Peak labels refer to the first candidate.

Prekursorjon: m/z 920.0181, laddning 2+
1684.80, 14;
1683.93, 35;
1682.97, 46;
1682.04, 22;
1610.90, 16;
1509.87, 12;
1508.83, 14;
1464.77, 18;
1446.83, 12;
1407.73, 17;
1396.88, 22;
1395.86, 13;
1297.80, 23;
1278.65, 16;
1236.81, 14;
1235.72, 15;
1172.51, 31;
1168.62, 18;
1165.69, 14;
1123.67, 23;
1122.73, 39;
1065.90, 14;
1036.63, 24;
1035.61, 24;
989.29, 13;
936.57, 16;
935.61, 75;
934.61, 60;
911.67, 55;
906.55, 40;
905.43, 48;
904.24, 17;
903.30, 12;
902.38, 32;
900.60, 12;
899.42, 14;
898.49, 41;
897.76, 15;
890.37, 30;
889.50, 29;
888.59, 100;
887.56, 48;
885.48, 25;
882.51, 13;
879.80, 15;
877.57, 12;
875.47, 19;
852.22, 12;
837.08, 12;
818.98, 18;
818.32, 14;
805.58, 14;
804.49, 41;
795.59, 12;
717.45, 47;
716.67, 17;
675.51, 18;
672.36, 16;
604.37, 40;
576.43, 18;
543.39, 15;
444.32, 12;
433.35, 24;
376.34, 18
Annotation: 376.34 y1 | 576.43 y3 | 934.61 y7 | 1035.61 y8 | 1122.73 y9 | 1235.72 y10 | 1395.86 y11 | 1508.83 y12 | 444.32 b2 | 604.37 b3 | 717.45 b4 | 804.49 b5 | 905.43 b6 | 887.56 b6-H2O | 877.57 a6 | 805.58 b5 13C | 1123.67 y9 13C | 1236.81 y10 13C | 1509.87 y12 13C
Putative IDs:
  [TMT6plex]-TLC[Carbamidomethyl]LSTPSSSTVK[TMT6plex], 99%
PTMs: a TMT 6/10/11-plex tag on the N-terminus, carbamidomethylation on C3 and a TMT 6/10/11-plex tag on K13; Elemental formula: C73[13C]8H141N17[15N]2O26S; Theoretical neutral mass: 1838.0225 Da; Error: -0.5 ppm; Intensity explained: 32%; Cleavages seen: 8 of 12; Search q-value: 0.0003; From protein: Histone-lysine N-methyltransferase 2A (KMT2A, Q03164); Position in protein: 988-1000; Species: Homo sapiens

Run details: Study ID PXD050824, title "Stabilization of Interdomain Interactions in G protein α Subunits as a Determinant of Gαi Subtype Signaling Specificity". Sample from Homo sapiens. Cleaved with trypsin. MS2 spectra: CID, acquired on Orbitrap Fusion. Fragment masses are of low resolution, good to about 0.5 m/z.